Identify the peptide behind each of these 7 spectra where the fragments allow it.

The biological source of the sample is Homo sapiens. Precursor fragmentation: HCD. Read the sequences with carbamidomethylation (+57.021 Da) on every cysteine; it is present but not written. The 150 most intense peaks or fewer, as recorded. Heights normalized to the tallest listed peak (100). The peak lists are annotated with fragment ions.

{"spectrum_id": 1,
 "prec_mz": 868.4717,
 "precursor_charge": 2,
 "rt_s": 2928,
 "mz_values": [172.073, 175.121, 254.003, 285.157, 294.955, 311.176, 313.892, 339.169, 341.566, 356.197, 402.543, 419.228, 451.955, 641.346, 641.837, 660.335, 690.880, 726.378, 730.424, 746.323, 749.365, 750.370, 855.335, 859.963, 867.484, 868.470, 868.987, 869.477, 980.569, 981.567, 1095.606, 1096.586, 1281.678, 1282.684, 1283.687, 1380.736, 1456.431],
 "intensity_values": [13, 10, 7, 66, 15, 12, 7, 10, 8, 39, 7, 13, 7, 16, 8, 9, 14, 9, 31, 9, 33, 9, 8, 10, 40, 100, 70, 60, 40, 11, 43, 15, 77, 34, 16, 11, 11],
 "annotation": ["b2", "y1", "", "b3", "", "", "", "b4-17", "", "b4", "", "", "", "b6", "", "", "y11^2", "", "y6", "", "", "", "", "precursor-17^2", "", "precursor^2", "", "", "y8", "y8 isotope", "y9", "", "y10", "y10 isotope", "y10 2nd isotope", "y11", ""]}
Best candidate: GNIAVWDLHNQTLVR 99%
Modified residues: none
Calculated monoisotopic mass: 1734.9166 Da

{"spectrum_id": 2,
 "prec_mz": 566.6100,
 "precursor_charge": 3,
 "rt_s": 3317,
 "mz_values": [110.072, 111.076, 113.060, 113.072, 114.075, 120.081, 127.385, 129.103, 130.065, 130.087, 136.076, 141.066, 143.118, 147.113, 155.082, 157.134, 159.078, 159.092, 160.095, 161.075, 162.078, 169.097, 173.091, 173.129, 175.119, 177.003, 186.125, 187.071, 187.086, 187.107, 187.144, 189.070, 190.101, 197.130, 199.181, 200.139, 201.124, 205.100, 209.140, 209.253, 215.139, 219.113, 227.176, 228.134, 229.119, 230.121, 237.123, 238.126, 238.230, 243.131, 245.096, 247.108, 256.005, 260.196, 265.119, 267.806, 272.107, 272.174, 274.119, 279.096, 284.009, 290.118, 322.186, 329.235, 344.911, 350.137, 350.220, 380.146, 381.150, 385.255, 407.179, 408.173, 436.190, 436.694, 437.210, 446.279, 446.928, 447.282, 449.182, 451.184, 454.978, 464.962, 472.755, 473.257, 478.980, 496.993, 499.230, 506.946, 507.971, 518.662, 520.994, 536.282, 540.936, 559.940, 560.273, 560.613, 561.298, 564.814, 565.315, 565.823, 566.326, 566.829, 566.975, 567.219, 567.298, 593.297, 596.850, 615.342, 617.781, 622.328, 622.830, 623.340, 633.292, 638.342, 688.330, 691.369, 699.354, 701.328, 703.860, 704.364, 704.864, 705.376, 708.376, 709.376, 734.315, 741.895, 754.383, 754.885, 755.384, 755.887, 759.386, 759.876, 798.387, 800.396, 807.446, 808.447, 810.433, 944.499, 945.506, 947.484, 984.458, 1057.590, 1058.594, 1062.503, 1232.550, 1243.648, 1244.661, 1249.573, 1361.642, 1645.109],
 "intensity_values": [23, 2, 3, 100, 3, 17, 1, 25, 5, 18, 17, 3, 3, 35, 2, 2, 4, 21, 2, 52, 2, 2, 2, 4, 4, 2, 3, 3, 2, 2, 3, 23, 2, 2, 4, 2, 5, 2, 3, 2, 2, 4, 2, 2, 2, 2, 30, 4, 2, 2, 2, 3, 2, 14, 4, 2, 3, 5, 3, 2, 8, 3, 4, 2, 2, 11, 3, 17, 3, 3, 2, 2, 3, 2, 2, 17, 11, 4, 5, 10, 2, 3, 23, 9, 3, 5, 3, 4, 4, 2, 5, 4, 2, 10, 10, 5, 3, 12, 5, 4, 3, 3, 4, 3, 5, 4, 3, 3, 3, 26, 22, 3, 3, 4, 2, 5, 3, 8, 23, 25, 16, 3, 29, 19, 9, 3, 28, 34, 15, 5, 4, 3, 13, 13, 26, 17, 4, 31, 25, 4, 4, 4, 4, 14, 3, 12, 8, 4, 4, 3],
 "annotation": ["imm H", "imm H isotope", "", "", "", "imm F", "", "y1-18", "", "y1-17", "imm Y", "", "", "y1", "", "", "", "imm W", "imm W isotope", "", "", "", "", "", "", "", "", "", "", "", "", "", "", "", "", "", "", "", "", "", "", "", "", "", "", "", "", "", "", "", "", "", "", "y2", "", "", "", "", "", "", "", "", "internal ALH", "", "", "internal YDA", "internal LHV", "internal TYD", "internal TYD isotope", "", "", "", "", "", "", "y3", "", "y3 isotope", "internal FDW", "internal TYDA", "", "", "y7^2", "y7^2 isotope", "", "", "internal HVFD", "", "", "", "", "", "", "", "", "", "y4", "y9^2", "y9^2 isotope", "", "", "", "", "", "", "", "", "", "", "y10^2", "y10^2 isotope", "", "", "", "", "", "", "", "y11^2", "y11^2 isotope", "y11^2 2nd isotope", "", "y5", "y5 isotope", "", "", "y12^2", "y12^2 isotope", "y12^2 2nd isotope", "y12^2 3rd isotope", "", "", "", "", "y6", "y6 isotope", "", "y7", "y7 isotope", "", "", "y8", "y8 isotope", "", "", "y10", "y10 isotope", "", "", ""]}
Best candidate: [+43.0058]-M[+15.9949]TYDALHVFDWIK 90%
Modified residues: carbamylation on the N-terminus and oxidation on M1
Calculated monoisotopic mass: 1696.7919 Da

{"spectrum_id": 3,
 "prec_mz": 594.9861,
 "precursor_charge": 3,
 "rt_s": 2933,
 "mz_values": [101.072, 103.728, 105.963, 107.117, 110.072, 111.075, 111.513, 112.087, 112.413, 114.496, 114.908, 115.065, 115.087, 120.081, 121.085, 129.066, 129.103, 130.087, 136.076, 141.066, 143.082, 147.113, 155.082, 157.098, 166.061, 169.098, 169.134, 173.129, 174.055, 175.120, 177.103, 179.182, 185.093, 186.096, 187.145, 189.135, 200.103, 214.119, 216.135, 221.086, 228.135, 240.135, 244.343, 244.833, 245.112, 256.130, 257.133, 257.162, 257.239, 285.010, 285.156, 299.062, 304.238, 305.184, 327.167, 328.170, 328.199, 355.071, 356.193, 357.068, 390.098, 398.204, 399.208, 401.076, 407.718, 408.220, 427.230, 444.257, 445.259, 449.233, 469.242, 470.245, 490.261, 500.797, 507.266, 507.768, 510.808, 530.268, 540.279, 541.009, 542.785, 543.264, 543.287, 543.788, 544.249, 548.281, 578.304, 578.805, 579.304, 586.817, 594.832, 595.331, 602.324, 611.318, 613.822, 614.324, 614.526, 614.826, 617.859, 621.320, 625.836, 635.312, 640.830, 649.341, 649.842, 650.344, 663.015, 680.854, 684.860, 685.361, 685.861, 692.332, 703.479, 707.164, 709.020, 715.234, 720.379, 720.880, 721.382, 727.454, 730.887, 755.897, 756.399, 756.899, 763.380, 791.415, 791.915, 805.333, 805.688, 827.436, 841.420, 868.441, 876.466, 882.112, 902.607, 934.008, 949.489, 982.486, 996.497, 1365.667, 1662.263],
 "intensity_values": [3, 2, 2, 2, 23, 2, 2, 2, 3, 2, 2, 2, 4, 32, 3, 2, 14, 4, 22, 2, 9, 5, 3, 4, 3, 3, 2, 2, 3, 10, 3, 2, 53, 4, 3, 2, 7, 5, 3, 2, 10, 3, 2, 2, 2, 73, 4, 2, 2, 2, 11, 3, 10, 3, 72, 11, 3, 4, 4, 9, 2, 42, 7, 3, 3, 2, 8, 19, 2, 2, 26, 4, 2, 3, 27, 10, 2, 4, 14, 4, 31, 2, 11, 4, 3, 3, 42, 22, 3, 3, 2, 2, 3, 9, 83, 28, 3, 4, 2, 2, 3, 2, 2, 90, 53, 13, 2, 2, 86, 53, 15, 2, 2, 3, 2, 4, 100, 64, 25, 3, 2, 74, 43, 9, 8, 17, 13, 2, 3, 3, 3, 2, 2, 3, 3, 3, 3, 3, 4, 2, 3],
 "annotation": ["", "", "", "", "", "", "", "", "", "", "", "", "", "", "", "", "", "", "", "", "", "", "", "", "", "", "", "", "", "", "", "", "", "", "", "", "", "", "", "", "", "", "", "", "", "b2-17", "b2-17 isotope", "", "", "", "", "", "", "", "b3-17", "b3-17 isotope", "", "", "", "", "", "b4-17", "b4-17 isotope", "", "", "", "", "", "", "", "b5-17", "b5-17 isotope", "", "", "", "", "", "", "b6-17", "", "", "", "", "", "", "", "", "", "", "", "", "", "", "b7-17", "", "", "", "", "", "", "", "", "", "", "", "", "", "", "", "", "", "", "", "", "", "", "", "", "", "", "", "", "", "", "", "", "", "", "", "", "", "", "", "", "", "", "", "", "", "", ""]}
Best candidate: [+43.0058]-TKAAAAAAAAAPAAAATAPTT 60%; another sequence or form 40%

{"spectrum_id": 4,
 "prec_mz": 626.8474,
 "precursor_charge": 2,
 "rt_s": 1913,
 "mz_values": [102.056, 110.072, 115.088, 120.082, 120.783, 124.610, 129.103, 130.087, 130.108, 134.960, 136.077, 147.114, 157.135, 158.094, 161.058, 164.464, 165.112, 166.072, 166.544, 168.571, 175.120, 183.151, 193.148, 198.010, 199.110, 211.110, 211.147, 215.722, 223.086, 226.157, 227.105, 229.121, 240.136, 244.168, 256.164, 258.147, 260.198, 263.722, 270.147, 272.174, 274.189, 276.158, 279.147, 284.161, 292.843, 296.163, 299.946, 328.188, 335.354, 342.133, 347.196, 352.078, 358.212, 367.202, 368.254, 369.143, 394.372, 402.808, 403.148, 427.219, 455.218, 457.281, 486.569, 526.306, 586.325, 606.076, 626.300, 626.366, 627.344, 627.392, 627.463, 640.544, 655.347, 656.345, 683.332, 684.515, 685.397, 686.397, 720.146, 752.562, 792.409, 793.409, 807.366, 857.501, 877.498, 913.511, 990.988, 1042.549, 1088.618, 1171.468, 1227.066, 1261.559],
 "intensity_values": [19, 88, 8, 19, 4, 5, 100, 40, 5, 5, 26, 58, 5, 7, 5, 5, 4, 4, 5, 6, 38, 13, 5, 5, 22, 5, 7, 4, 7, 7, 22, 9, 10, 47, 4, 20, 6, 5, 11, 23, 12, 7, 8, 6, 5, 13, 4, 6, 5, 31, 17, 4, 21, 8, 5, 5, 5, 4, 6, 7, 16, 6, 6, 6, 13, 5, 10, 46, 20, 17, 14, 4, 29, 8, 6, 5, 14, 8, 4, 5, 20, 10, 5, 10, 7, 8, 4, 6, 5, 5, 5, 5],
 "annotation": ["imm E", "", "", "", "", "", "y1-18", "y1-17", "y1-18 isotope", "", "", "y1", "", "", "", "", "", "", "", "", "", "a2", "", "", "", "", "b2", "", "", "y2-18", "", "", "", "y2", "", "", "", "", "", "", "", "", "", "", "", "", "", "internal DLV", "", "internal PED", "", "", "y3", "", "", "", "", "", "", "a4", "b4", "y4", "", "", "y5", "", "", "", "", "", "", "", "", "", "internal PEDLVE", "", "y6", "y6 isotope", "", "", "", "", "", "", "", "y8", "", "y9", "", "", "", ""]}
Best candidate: LPEDLVEVNPK 99%
Modified residues: none
Calculated monoisotopic mass: 1251.6711 Da

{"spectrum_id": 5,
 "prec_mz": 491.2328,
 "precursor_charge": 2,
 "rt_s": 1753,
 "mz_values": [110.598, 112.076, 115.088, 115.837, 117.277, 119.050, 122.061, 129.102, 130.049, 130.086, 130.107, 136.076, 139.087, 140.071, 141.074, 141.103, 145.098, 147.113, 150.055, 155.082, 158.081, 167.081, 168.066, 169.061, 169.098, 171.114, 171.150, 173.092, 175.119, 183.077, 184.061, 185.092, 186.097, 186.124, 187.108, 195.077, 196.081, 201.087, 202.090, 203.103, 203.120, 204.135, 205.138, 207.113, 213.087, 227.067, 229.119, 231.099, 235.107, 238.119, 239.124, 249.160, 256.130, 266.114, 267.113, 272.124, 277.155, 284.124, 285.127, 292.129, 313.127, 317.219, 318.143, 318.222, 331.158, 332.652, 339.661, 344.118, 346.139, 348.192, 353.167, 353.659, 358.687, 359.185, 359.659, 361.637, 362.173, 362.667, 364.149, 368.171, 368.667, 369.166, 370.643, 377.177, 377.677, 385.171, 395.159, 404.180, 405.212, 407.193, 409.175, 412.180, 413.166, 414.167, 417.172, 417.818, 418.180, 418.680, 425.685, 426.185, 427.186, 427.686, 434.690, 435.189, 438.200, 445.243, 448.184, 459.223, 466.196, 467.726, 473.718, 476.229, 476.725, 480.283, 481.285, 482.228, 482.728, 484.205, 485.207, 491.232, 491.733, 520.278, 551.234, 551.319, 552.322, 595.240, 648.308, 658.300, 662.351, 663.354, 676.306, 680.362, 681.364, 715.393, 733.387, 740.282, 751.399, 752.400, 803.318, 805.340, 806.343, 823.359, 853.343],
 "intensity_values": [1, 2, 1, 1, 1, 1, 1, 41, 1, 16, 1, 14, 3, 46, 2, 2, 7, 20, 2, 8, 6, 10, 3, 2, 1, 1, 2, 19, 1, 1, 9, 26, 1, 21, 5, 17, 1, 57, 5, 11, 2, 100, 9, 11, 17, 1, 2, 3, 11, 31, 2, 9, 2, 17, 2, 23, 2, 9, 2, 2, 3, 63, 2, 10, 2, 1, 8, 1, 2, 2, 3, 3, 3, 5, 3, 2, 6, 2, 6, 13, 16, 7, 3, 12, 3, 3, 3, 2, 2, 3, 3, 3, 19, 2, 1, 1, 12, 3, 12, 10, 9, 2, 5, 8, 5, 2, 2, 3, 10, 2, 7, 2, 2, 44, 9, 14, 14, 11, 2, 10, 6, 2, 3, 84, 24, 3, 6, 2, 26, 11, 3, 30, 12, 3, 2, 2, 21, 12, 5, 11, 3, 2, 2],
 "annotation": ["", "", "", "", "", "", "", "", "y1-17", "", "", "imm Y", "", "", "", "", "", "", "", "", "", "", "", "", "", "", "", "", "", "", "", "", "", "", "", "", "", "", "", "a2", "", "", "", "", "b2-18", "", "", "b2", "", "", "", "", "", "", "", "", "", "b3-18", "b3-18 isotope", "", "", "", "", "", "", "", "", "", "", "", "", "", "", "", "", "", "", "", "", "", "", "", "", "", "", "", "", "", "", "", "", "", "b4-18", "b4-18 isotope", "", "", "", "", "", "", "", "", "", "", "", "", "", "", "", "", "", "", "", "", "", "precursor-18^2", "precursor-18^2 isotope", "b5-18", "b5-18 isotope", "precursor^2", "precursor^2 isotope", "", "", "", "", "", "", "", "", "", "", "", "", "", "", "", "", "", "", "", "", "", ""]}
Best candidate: ETAEAYLGQ 30%; another sequence or form 70%

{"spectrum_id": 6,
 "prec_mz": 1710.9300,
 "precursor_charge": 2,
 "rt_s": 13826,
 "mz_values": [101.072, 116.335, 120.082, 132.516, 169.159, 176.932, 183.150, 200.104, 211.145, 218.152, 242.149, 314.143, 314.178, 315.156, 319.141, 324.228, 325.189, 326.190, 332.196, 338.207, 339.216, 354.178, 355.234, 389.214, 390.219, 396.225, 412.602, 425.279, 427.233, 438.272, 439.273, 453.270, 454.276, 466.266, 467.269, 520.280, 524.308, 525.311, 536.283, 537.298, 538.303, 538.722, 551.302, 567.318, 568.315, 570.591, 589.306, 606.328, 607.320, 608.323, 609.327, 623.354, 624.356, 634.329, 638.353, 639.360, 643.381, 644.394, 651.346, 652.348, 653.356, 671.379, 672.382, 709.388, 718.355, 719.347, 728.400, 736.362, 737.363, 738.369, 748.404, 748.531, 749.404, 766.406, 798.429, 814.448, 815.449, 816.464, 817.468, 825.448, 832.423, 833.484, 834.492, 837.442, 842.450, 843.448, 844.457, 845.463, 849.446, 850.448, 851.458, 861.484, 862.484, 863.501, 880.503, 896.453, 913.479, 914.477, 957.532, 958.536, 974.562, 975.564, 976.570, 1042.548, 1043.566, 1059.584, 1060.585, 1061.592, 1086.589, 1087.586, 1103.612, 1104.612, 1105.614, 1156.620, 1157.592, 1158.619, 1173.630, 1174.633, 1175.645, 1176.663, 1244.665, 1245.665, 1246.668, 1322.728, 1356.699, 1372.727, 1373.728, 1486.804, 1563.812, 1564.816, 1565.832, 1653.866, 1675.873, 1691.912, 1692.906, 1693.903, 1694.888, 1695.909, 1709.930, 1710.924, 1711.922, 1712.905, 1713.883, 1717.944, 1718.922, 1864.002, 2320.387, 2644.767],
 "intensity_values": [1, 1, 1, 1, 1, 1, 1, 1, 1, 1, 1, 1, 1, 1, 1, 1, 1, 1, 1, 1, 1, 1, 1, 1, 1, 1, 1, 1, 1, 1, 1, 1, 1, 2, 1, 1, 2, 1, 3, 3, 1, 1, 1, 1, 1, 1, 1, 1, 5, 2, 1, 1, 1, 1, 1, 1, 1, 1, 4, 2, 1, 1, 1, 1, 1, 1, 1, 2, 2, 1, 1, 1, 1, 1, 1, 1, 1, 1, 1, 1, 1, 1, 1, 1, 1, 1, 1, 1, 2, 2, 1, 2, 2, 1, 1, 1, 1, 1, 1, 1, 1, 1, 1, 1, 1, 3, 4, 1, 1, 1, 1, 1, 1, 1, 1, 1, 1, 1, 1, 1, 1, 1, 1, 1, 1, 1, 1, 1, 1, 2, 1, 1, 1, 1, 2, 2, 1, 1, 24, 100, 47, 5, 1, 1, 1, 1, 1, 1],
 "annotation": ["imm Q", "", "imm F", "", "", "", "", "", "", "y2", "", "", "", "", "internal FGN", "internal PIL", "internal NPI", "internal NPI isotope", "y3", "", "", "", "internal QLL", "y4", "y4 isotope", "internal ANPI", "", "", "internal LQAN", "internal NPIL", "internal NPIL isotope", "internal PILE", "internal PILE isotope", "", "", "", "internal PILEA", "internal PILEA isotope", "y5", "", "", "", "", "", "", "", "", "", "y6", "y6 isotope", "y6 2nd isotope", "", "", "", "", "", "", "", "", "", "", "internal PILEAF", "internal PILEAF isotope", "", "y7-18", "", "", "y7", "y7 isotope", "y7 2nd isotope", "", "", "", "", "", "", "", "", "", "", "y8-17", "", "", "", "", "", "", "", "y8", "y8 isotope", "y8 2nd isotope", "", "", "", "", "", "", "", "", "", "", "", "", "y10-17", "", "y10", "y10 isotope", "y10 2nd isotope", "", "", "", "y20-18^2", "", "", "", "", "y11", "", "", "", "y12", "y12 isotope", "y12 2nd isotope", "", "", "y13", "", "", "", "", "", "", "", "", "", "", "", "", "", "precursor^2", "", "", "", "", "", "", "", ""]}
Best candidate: [+42.0106]-HKGKKDTSITGELEKQLLQANPILEAFGNAK 90%
Modified residues: acetylation on the N-terminus
Calculated monoisotopic mass: 3419.8413 Da

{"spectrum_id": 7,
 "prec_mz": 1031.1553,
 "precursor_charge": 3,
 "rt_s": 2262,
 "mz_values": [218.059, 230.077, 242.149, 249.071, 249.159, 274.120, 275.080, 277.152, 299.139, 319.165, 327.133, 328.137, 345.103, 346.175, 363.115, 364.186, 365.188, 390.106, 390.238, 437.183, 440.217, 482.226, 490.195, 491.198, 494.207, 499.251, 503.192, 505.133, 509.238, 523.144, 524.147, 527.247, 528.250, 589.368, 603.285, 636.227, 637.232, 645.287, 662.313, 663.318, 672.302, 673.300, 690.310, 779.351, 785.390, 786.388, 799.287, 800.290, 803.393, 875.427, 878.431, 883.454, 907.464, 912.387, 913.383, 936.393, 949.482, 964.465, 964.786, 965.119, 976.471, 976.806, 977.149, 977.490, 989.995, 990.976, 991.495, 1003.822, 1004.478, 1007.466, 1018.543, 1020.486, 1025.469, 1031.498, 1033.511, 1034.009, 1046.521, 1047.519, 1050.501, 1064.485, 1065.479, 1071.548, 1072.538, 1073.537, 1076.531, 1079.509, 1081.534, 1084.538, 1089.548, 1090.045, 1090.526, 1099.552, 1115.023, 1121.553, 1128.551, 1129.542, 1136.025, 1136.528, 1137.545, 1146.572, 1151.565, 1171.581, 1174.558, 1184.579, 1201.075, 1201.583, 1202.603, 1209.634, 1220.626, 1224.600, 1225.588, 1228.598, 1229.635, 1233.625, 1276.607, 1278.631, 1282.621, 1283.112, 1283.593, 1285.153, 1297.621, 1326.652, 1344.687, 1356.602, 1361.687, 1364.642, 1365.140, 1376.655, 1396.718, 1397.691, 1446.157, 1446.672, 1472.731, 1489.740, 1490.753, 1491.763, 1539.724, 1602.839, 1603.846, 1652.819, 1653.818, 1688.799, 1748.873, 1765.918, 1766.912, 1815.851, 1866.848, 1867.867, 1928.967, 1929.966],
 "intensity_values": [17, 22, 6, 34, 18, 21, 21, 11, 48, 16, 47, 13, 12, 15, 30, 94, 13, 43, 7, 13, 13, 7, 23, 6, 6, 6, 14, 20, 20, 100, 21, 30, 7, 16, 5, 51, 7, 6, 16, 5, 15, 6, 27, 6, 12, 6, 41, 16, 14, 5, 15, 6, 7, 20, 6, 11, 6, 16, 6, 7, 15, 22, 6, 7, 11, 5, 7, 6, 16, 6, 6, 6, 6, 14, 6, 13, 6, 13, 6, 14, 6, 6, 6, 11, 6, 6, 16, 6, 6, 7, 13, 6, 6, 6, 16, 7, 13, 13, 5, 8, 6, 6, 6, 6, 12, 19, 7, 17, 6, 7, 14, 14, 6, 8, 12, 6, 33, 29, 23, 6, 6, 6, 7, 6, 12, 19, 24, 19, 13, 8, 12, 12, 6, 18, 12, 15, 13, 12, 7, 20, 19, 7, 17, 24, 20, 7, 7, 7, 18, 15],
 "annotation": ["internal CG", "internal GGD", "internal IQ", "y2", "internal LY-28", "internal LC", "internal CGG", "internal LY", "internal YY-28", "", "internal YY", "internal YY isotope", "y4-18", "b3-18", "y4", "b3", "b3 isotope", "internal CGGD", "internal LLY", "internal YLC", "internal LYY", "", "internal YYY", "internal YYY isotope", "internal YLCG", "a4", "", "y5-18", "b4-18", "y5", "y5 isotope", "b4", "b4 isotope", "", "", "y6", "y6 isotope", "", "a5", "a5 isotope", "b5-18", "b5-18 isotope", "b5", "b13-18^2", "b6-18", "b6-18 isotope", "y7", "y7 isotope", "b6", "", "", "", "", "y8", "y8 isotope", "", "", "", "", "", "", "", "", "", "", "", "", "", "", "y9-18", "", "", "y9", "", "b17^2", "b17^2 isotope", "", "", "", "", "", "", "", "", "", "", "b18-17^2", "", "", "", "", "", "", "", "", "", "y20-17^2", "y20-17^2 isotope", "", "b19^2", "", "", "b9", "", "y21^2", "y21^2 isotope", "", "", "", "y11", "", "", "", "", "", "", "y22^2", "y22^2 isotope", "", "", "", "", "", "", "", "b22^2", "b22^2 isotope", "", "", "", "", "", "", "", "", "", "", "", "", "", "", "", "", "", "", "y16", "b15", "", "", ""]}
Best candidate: SLYYYIQQDTKGDYQKALLYLCGGDD with an M+1 precursor 85%; another sequence or form 15%
Modified residues: only the fixed ones
Calculated monoisotopic mass: 3089.4328 Da